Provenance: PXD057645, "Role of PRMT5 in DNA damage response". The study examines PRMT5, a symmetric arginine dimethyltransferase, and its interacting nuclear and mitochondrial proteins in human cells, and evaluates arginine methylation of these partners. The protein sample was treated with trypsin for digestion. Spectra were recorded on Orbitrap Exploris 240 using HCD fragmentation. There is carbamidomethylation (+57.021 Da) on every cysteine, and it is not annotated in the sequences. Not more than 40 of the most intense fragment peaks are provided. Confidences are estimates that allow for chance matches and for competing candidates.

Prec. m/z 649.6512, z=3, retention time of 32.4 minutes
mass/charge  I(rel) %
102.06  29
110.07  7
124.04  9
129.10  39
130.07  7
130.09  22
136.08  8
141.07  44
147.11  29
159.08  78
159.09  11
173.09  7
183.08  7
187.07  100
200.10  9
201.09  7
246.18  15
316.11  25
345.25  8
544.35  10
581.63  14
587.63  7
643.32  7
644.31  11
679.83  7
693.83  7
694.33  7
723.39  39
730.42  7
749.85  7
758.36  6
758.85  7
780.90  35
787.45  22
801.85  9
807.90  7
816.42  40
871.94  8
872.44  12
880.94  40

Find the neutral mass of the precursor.
Neutral mass = 3 × (m/z − 1.00728) = 1945.932 Da.

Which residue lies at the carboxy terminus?
K, lysine.

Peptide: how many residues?
Residue count: 18.

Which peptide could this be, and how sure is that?
#1 GEEADGGREKMGWAQVVK | confident

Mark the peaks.
102.06 -> imm E | 129.10 -> y1-H2O | 130.09 -> y1-NH3 | 147.11 -> y1 | 159.08 -> a2 | 159.09 -> imm W | 173.09 -> EA-CO internal | 183.08 -> EA-H2O internal | 187.07 -> b2 | 200.10 -> AQ internal | 201.09 -> EA internal | 246.18 -> y2 | 316.11 -> b3 | 345.25 -> y3 | 544.35 -> y5 | 587.63 -> y16³⁺ | 723.39 -> y13²⁺ | 730.42 -> y6 | 780.90 -> y14²⁺ | 787.45 -> y7 | 801.85 -> b15²⁺ | 807.90 -> y15-NH3²⁺ | 816.42 -> y15²⁺ | 871.94 -> y16-H2O²⁺ | 872.44 -> y16-H2O²⁺ isotope | 880.94 -> y16²⁺